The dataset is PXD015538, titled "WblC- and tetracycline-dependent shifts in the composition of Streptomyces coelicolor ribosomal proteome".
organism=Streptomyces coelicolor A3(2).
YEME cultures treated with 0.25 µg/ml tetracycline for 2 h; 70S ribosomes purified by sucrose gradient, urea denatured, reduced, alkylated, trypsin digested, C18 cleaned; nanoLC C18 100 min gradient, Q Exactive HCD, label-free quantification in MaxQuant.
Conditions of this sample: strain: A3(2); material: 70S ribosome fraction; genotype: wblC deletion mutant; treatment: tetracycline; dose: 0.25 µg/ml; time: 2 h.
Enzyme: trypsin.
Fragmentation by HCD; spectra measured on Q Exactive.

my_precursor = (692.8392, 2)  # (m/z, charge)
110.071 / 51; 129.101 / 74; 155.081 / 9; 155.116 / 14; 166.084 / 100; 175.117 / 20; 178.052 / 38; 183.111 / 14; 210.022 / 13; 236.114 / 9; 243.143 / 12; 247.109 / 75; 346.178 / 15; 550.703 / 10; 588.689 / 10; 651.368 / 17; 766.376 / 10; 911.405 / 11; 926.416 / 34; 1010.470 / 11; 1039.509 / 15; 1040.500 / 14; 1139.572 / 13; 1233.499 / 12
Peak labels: 651.368 -> y5, 926.416 -> y7, 1039.509 -> y8, 247.109 -> b2, 346.178 -> b3, 129.101 -> y1-H2O, 183.111 -> b2-CH4SO, 110.071 -> imm H
Top candidate: VM[+15.9949]VIC[+57.0215]DNPRHK (0.90)
Modifications: oxidation on M2 and carbamidomethylation on C5 | Formula: C57H97N19O17S2 | Theoretical neutral mass: 1383.6751 Da | Error: -8.1 ppm | Explained intensity: 49% | Bond coverage: 4 of 10 | Species: Streptomyces coelicolor | Precursor neutral mass: 1383.664 Da